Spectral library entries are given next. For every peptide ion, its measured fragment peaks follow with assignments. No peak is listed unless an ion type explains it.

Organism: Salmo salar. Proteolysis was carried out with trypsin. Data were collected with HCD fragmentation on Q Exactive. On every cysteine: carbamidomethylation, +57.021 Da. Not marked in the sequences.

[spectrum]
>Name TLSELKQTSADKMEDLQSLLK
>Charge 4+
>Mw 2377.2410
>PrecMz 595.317
mz|norm. int.|ion
101.071|115|Imm-Q
129.102|427|y1-H2O
130.086|79|y1-NH3
147.113|163|y1
171.076|24|internal-TS-H2O
173.128|31|internal-LS-CO
187.144|999|y3++
189.087|77|internal-TS
199.180|55|internal-LL-CO
201.123|31|internal-LS
215.139|148|b2
217.082|137|internal-SE
227.176|49|internal-LL
242.150|83|internal-LQ
242.186|63|y2-H2O
244.128|31|internal-DK
260.197|147|y2
330.165|26|internal-LSE
460.312|49|y4
602.830|23|y10++
701.453|37|y6
722.046|71|y19+++
722.379|115|y19+++ isotope
739.377|31|y13++
789.906|58|y14++
816.485|44|y7
845.426|50|y15-NH3++
917.972|30|y16++
945.523|72|y8
1076.559|55|y9
ID confidence: 99%

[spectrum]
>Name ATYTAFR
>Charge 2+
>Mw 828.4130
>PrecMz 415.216
mz|norm. int.|ion
120.081|144|Imm-F
136.076|999|Imm-Y
145.097|429|a2
155.081|65|b2-H2O
158.092|100|y1-NH3
173.092|230|b2
175.119|331|y1
191.118|70|internal-AF-CO
219.113|54|internal-AF
237.123|272|internal-TY-CO
247.107|117|internal-TY-H2O
265.117|64|internal-TY
305.161|130|y2-NH3
318.145|82|b3-H2O
322.187|97|y2
370.688|55|y6-H2O++
393.225|309|y3
494.272|665|y4
639.324|83|y5-H2O
640.311|36|y5-NH3
657.334|639|y5
758.382|71|y6
ID confidence: 90%

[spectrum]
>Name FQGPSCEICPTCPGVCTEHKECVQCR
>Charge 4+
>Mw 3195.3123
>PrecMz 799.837
mz|norm. int.|ion
110.072|62|Imm-H
120.081|402|Imm-F
133.043|726|Imm-C(cam)
155.082|141|internal-GP
171.113|84|internal-PT-CO
175.119|52|y1
181.097|136|internal-PT-H2O
199.108|108|internal-PT
259.108|89|b2-NH3
262.085|44|internal-TC
276.134|187|b2
290.082|54|internal-CE
333.155|62|b3
341.129|231|internal-CPT-H2O
359.139|143|internal-CPT
403.164|68|internal-CEI
414.178|44|internal-CPGV
463.206|53|y3
474.166|61|internal-PSCE
490.228|60|y7++
558.757|101|y8++
562.271|43|y4
587.259|206|y14+++
640.602|76|y15+++
644.268|88|internal-PGVCTE
706.639|111|y17+++
722.312|111|y5
753.820|113|y11++
754.315|139|y11++ isotope
806.310|157|b7
831.859|133|y13++
851.348|143|y6
880.388|999|y14++
919.395|177|b8
951.883|52|y15-NH3++
960.399|174|y15++
979.441|93|y7
1010.916|69|y16++
1050.445|52|y17-H2O++
1059.451|290|y17++
1079.428|86|b9
1116.500|125|y8
1139.466|66|y18++
1346.589|42|y10
ID confidence: 99%

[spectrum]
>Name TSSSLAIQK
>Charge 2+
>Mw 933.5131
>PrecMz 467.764
mz|norm. int.|ion
101.071|79|Imm-Q
129.102|151|y1-H2O
130.086|78|y1-NH3
147.076|82|internal-SS-CO
147.113|178|y1
157.061|59|internal-SS-H2O
157.133|56|internal-LA-CO
161.092|999|a2
171.076|230|b2-H2O
175.071|62|internal-SS
185.128|48|internal-LA
189.087|447|b2
201.122|67|internal-SL
242.150|78|internal-IQ
257.161|229|y2-H2O
258.108|71|b3-H2O
258.144|367|y2-NH3
270.145|136|internal-SSL-H2O
272.160|114|internal-SLA
275.172|273|y2
288.155|93|internal-SSL
359.191|207|internal-SSLA
364.718|75|y7-H2O++
388.253|189|y3
459.292|229|y4
572.376|177|y5
659.406|251|y6
746.438|367|y7
833.470|121|y8
ID confidence: 99%